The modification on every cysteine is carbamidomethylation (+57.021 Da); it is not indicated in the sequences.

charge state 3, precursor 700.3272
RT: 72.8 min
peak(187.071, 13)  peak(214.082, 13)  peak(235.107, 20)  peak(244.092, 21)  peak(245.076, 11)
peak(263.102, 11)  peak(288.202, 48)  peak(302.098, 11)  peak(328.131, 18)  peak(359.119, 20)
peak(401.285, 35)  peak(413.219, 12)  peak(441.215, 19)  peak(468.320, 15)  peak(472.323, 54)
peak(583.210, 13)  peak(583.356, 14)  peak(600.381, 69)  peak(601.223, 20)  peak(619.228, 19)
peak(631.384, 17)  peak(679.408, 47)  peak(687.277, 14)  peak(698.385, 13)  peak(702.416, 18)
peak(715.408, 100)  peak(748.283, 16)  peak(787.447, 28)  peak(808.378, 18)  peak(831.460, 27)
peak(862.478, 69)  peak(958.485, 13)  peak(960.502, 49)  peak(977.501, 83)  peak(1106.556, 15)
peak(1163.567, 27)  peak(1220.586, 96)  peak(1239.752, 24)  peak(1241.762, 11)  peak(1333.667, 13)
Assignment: (carb)-STNGDTFLGGEDFDQALLR
Assignment confidence: very high
Alternative assignments: -
Chemical formula: C89H135N25O34 | Calculated monoisotopic mass: 2097.9603 Da | Precursor mass error: -0.3 ppm | Backbone bonds with an ion: 11 of 18 | Protein: Stress-70 protein, mitochondrial (HSPA9, P38646) | Residues: 266-284 | Taxon: Homo sapiens | Order taken from the database: S1-T6, G10-E11, L18-R19
Ions assigned:
peak(187.071, 13) [internal GE]  peak(214.082, 13) [b2-H2O+]  peak(235.107, 20) [internal DF-CO]  peak(244.092, 21) [internal DQ]  peak(245.076, 11) [internal ED]
peak(263.102, 11) [internal DF]  peak(288.202, 48) [y2+]  peak(302.098, 11) [internal GED]  peak(328.131, 18) [n/a]  peak(359.119, 20) [internal GGED]
peak(401.285, 35) [y3+]  peak(413.219, 12) [n/a]  peak(441.215, 19) [n/a]  peak(468.320, 15) [n/a]  peak(472.323, 54) [y4+]
peak(583.210, 13) [n/a]  peak(583.356, 14) [y5-NH3+]  peak(600.381, 69) [y5+]  peak(601.223, 20) [b6-H2O+]  peak(619.228, 19) [b6+]
peak(631.384, 17) [n/a]  peak(679.408, 47) [n/a]  peak(687.277, 14) [n/a]  peak(698.385, 13) [y6-NH3+]  peak(702.416, 18) [n/a]
peak(715.408, 100) [y6+]  peak(748.283, 16) [b7-H2O+]  peak(787.447, 28) [n/a]  peak(808.378, 18) [n/a]  peak(831.460, 27) [n/a]
peak(862.478, 69) [y7+]  peak(958.485, 13) [n/a]  peak(960.502, 49) [n/a]  peak(977.501, 83) [y8+]  peak(1106.556, 15) [n/a]
peak(1163.567, 27) [y10+]  peak(1220.586, 96) [y11+]  peak(1239.752, 24) [n/a]  peak(1241.762, 11) [n/a]  peak(1333.667, 13) [y12+]

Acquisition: Species: Homo sapiens. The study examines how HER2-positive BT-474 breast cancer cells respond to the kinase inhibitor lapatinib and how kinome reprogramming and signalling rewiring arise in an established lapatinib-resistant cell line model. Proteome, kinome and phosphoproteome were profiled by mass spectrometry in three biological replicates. Experimental condition: strain: BT-474; material: cultured breast cancer cells; extract: full proteome, hydrophilic strong anion exchange fractionation; fraction: 19. Digestion was done with trypsin. MS2 fragmentation method: HCD.